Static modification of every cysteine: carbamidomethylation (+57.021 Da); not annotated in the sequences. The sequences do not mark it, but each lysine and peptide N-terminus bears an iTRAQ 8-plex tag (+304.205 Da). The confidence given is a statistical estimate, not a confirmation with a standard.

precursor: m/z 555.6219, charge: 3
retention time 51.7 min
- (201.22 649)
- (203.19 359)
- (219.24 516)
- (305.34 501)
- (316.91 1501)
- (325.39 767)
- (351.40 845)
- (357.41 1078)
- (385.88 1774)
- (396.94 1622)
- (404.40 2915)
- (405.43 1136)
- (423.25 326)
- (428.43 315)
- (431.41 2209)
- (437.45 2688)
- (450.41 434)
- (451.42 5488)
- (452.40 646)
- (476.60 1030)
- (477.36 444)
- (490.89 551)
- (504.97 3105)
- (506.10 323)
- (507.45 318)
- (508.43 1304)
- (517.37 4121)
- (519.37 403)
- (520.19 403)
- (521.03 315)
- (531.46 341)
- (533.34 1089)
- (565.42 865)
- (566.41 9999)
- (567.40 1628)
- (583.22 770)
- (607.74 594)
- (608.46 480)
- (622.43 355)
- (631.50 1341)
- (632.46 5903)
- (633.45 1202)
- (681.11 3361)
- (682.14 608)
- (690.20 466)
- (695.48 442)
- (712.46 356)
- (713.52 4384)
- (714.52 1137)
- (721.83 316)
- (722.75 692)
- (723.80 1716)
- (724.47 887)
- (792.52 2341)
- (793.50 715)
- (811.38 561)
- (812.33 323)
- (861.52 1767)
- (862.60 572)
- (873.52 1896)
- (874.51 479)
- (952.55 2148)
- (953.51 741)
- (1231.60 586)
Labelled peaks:
m/z 451.42: y1
m/z 566.41: y2
m/z 713.52: y3
m/z 357.41: y3 2+
m/z 873.52: y4
m/z 437.45: y4 2+
m/z 517.37: y5 2+
m/z 631.50: y7 2+
m/z 404.40: b1
m/z 533.34: b2
m/z 632.46: b3
m/z 316.91: b3 2+
m/z 792.52: b4
m/z 396.94: b4 2+
m/z 952.55: b5
m/z 695.48: y3-H2O
m/z 428.43: y4-H2O 2+
m/z 508.43: y5-H2O 2+
m/z 622.43: y7-H2O 2+
m/z 452.40: y1 isotope
m/z 567.40: y2 isotope
m/z 633.45: b3 isotope
m/z 714.52: y3 isotope
m/z 793.50: b4 isotope
m/z 874.51: y4 isotope
m/z 953.51: b5 isotope
Interpretation: VEVCCFDK [near certain]
Modified residues: only the fixed ones; Precursor error: -5.1 ppm; Explained intensity: 64%; Stretches of unproven order: none

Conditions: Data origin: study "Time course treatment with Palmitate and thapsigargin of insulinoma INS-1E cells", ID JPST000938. Source species: Rattus rattus. Sample details: material: INS-1E insulinoma cells; strain: INS-1E. enzyme=trypsin. Data were collected with CID fragmentation on LTQ Orbitrap Velos. The fragment scans are low resolution (about ±0.5 m/z).